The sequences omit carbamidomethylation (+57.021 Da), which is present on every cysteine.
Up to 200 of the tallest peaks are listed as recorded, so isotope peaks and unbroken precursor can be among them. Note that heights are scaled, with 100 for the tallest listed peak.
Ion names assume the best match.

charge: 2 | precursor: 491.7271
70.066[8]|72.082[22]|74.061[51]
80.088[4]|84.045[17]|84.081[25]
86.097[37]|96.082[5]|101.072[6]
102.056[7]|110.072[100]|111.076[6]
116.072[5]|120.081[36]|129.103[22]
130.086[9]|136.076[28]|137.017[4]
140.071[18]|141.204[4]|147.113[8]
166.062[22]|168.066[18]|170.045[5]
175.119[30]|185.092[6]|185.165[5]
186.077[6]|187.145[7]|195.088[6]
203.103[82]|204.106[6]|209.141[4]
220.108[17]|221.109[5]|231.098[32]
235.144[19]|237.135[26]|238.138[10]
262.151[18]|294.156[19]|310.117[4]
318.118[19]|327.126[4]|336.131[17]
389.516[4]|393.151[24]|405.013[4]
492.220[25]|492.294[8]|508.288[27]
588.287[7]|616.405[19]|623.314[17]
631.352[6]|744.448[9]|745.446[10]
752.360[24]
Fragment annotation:
y1 +R	175.119
y2 +S	262.151
y4 +FV	508.288
y5 +D	623.314
y6 +E	752.360
b2 +TE	231.098
a1	74.061
a2	203.103
V immonium	72.082
E-H2O immonium	84.045
E immonium	102.056
F immonium	120.081
a2 isotope	204.106
Best candidate: TEEDFVSR
Probability correct: 99%
Formula: C41H63N11O17
Calculated mass: 981.4403 Da
Explained intensity: 37%
Backbone bonds with an ion: 5 of 7
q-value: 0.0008
Species: Sordaria macrospora
Neutral mass: 981.440 Da
Order not shown by the fragments: T1-E2, F5-V6

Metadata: Organism: Sordaria macrospora. Sample details: material: mycelium, biotin affinity-enriched proteins; medium: Biomalt maize medium. Digested with trypsin. The mass spectrometer was Q Exactive HF. Fragment peaks have been charge-reduced to 1+ wherever their charge could be determined.